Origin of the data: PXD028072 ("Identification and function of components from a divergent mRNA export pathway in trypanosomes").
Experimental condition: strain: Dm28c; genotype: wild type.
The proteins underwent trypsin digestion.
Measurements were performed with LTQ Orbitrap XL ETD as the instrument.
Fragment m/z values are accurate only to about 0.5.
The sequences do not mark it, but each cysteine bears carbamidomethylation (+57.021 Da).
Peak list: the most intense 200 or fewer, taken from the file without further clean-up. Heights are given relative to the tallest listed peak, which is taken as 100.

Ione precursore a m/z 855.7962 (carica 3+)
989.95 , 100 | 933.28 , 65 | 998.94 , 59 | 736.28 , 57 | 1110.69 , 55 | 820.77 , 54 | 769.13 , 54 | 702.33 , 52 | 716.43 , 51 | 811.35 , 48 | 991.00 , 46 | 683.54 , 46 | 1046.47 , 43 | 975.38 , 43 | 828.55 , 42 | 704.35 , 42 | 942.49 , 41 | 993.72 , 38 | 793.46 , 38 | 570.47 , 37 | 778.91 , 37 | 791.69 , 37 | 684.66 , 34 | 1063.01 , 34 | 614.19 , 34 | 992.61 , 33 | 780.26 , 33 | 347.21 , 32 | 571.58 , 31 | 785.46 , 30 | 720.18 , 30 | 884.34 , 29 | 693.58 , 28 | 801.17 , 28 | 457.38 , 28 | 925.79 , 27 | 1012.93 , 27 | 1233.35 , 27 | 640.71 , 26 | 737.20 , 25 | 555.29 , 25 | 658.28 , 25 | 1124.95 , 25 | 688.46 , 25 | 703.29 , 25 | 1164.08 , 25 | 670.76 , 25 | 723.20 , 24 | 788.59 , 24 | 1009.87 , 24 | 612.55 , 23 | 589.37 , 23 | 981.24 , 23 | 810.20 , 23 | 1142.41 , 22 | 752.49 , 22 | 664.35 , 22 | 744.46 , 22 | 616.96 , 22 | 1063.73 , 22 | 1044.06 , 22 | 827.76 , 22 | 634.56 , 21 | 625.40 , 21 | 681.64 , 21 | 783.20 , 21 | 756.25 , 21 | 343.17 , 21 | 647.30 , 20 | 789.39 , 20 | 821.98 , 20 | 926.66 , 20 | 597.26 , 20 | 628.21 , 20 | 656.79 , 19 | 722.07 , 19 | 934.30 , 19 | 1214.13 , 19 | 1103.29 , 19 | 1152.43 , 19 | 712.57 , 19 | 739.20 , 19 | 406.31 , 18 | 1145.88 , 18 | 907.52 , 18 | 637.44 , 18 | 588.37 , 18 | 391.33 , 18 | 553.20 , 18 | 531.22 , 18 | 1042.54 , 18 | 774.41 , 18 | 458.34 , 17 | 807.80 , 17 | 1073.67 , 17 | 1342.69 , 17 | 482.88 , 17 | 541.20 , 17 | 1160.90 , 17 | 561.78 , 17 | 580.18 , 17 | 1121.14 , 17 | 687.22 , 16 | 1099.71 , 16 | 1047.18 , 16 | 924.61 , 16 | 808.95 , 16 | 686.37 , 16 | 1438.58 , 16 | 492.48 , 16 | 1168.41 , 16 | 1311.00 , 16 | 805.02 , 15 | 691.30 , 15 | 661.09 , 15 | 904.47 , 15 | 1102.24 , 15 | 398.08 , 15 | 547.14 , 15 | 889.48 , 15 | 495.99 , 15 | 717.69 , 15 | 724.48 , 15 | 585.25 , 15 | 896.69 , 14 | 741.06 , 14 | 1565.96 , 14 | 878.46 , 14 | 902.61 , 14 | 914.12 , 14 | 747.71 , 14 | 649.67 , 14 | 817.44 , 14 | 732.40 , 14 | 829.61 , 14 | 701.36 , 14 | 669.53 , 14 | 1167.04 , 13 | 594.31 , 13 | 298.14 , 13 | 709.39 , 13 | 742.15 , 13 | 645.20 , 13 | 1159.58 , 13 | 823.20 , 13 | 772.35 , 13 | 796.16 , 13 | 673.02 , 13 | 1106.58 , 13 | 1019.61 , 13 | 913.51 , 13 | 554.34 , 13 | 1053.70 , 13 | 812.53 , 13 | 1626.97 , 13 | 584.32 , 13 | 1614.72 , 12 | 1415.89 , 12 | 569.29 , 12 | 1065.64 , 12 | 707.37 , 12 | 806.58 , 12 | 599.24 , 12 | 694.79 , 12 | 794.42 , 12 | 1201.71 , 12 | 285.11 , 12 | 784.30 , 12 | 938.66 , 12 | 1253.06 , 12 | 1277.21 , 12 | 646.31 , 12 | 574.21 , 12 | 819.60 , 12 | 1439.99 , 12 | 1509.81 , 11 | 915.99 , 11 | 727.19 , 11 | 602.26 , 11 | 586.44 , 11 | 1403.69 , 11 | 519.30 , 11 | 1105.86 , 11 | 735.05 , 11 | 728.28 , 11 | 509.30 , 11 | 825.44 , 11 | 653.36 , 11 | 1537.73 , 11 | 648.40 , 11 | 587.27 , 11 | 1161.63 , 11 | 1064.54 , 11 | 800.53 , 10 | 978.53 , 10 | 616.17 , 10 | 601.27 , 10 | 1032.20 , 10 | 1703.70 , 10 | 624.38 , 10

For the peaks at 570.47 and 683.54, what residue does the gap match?
The difference is 113.07, which corresponds to leucine or isoleucine (L/I), residue mass 113.08.

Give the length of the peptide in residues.
Its length is 23 residues.

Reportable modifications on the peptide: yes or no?
Yes. Modification entry: oxidation on M10.

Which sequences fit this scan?
LTQNILGNAM[Oxidation]SPFVAYLQLQTVK
Est. probability: 99%

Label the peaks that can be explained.
989.95: b18²⁺, 998.94: y18²⁺, 702.33: b13²⁺, 716.43: y6, 683.54: b6, 1046.47: b19²⁺, 704.35: y12²⁺, 942.49: y17²⁺, 570.47: b5, 992.61: y8, 347.21: y3, 457.38: b4 or y4-H2O, 925.79: b17²⁺ or b9, 1063.73: y9, 343.17: b3, 588.37: y5, 1160.90: b21²⁺, 747.71: y13²⁺, 1159.58: b11, 1403.69: b13, 1064.54: y9 13C